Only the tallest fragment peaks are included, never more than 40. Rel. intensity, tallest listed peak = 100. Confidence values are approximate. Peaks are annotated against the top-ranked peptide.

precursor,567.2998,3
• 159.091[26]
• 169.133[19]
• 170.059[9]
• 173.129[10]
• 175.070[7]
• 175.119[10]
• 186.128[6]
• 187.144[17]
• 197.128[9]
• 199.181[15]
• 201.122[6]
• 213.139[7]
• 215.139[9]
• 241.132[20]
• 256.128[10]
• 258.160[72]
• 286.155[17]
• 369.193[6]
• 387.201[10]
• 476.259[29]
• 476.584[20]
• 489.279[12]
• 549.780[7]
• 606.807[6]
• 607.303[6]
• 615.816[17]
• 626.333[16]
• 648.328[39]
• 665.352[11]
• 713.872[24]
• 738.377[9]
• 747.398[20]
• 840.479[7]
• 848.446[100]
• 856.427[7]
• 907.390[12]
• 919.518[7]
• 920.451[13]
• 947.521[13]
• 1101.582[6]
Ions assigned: b2 (175.070), y1 (175.119), b3-H2O (256.128), y5 (489.279), y11-H2O++ (606.807), y11-NH3++ (607.303), y11++ (615.816), y6 (626.333), y12++ (665.352), y13++ (713.872), y8 (840.479), y10 (1101.582)
Candidate: SSVPVENFTIHGGLSR (confidence 90%)
Elemental formula: C74H118N22O24
Matched intensity: 20%
Backbone bonds with an ion: 9 of 15
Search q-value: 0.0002
Termini: one end was not made by the enzyme

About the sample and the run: The sample analysed here came from Cricetulus griseus. Conditions of this sample: strain: CHO-K1 (monoclonal antibody producing); material: cells; medium: SFM-II; treatment: 37 °C (no shift). The protease used was trypsin. Acquisition: HCD on Orbitrap Eclipse.